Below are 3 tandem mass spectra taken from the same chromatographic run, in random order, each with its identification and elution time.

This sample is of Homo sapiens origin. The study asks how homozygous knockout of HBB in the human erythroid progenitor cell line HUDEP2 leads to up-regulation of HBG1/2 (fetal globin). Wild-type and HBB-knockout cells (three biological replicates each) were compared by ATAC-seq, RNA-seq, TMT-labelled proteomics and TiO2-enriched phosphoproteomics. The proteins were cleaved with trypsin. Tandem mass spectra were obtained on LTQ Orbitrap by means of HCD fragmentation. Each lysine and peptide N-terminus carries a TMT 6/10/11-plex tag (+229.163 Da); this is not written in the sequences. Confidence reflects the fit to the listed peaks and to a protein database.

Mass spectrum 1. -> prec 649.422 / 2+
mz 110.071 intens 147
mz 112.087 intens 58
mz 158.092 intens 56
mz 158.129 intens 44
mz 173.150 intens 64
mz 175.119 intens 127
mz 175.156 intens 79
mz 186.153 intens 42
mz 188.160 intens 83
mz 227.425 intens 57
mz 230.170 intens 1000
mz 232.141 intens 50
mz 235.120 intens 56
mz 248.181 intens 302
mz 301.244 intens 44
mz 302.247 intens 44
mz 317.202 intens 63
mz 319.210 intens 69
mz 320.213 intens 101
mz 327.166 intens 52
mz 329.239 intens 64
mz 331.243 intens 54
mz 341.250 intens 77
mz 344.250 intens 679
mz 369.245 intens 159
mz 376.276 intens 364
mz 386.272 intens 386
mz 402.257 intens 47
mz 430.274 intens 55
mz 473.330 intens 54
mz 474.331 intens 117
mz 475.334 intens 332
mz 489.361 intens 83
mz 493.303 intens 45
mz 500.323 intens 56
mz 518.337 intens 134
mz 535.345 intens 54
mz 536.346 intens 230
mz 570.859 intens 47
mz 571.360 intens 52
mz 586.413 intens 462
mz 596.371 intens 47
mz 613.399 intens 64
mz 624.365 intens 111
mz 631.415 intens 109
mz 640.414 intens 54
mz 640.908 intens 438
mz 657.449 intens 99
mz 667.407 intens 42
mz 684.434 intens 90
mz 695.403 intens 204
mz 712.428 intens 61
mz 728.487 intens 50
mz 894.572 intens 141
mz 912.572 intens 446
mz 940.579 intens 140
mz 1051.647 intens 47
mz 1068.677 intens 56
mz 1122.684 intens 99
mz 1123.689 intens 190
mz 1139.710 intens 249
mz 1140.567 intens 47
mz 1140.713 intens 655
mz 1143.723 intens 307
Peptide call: RPSAAPIK
Chance of being right: 99%
Annotated peaks: whole tag 230.170, y3 586.413, y7 912.572, precursor-NH3 2+ 640.908, b1 386.272, y1 376.276, b5-NH3 695.403, b4-NH3 624.365, y4 657.449, a5 684.434, y2 489.361, b5 712.428, R-NH3 immonium 112.087, precursor-H2O 2+ 640.414, PSAA internal 327.166, y5 728.487
Eluted at 36.0 min

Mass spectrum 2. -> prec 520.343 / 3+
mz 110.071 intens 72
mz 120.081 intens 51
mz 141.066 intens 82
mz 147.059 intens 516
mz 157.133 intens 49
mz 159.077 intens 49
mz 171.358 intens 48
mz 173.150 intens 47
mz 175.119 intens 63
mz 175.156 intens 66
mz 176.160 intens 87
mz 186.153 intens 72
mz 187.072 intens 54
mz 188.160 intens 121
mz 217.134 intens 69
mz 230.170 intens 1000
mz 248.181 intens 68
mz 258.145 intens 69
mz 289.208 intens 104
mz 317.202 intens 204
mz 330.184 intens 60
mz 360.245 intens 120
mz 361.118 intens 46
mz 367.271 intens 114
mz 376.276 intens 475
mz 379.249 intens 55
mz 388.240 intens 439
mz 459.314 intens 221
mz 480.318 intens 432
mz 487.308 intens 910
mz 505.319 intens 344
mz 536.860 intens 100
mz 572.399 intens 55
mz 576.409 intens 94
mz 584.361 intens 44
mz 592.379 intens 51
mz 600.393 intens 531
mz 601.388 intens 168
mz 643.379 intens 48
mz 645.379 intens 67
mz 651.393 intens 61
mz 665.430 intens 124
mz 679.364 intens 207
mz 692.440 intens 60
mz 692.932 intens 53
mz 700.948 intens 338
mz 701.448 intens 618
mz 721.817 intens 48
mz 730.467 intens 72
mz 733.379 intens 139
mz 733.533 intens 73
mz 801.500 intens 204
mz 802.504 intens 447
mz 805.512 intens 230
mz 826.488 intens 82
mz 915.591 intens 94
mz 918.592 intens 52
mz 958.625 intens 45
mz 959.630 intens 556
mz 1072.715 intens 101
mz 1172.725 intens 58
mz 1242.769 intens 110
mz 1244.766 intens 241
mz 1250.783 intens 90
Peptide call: SAVIPEKK
Chance of being right: 99%
Annotated peaks: whole tag 230.170, b3 487.308, y4 959.630, b4 600.393, y1 376.276, b2 388.240, y4 2+ 480.318, a3 459.314, b1 317.202, a2 360.245, y2 2+ 367.271, a1 289.208, y5 1072.715, y5 2+ 536.860, b6 826.488, y2 733.533, a4 572.399, b7 2+ 592.379, PEK internal 584.361
Eluted at 56.2 min

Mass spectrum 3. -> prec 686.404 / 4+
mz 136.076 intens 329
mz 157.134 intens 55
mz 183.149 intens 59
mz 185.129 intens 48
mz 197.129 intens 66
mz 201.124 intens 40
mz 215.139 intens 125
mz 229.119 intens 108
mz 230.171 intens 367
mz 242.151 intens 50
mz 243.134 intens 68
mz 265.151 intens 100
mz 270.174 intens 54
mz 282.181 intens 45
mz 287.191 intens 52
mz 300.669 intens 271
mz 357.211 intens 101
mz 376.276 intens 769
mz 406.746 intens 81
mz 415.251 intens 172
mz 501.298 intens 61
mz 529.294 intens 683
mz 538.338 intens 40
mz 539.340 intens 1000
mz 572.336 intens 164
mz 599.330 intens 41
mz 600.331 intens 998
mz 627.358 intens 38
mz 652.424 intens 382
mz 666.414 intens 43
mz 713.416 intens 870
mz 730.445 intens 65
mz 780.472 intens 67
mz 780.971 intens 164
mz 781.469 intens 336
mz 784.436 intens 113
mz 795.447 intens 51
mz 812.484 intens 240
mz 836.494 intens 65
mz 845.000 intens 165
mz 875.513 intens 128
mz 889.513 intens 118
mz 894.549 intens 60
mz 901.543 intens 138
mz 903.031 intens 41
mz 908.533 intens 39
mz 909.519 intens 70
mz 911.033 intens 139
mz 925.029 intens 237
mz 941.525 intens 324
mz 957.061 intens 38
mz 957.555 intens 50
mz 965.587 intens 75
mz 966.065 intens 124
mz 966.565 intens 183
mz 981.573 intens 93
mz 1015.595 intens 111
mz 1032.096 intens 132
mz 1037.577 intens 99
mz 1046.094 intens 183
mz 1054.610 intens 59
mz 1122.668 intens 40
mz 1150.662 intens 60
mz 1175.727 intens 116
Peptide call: GQNALVELQTQRPIALELYK
Chance of being right: 99%
Annotated peaks: y2 539.340, b4 600.331, b5 713.416, y1 376.276, b3 529.294, y3 652.424, whole tag 230.171, y4 781.469, Y immonium 136.076, b7 941.525, b6 812.484, b15 2+ 925.029, y14 2+ 13C 966.565, b17 2+ 1046.094, b2 415.251, y12 2+ 845.000, a4 572.336, y11 2+ 780.971, y13 2+ 901.543, EL-CO internal 215.139, y14 2+ 966.065, b14 2+ 889.513, y8 1175.727, b12 2+ 784.436, y15 2+ 1015.595, VE internal 229.119, b8-NH3 1037.577, b16 2+ 981.573, y6 965.587, EL internal 243.134, y10 2+ 730.445, y12-NH3 2+ 836.494, a3 501.298, y5 894.549, b8 1054.610, AL-CO internal 157.134, y2 2+ 270.174, b1 287.191, LQ internal 242.151, y14-NH3 2+ 957.555, AL internal 185.129, PIA internal 282.181, y9 2+ 666.414, VE-CO internal 201.124, y14-H2O 2+ 957.061
Eluted at 106.7 min